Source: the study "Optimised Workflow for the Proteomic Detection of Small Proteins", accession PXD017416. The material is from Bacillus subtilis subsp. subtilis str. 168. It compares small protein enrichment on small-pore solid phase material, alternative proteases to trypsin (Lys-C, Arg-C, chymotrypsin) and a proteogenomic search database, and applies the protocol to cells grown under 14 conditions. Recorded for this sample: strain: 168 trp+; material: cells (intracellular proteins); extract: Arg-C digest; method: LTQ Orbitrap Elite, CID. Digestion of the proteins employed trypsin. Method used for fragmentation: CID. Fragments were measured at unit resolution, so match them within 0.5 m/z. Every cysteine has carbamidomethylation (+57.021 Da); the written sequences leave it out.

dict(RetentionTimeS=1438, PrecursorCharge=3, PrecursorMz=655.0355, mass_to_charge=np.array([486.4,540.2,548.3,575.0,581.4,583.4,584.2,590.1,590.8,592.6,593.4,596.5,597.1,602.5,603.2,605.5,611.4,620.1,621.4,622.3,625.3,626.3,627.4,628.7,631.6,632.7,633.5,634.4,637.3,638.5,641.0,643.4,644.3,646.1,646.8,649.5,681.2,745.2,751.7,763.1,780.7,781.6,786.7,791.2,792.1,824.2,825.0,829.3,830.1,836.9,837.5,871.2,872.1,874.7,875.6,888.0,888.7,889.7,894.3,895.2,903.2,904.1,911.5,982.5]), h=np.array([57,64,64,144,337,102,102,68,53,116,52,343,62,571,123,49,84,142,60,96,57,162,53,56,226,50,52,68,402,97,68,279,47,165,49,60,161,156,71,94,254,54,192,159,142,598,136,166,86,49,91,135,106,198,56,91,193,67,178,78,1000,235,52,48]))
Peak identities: y4 at 486.4 | y10²⁺ at 575.0 | y17³⁺ at 602.5 | b7 at 603.2 | y11²⁺ at 631.6 | y12²⁺ at 681.2 | y13²⁺ at 745.2 | y14²⁺ at 780.7 | y15²⁺ at 824.2 | y16²⁺ at 874.7 | y17²⁺ at 903.2
Call: SAGTSAQVLGKEGKYVLVR, probability 99%
Theoretical neutral mass: 1962.0898 Da
Bond coverage: 9 of 18
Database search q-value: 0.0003
Species: Bacillus subtilis
Order not fixed by the main ion series: S1-A2, G10-Y15, V16-R19